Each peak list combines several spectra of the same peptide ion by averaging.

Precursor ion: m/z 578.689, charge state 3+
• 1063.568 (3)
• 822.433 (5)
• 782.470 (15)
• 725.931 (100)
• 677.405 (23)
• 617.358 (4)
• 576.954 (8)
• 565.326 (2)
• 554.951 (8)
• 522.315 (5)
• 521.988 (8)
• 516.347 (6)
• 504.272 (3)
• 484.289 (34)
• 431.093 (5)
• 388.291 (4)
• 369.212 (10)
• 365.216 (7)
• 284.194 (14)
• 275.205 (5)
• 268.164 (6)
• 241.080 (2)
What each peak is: 275.205 is y(2), 388.291 is y(3), 516.347 is y(4), 677.405 is y(12)++, 725.931 is y(13)++, 484.289 is y(13)+++, 782.470 is y(14)++, 521.988 is y(14)+++, 284.194 is b(3), 268.164 is int. PAV, 365.216 is int. PPAV, 565.326 is int. PPAVLS, 522.315 is y(14)+++ 13C
Ranked matches:
- GLLPPAVLSQELQIKK (confidence 0.90)
Calculated monoisotopic mass: 1733.0451 Da
Matched intensity: 83%
Bonds covered: 6 of 15
Source protein: NADP-dependent malic enzyme, chloroplastic (MOD1, P16243)
Protein positions: 124-139
Taxon: Zea mays

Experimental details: Sample species: Zea mays. The technique used to fragment the peptides was CID.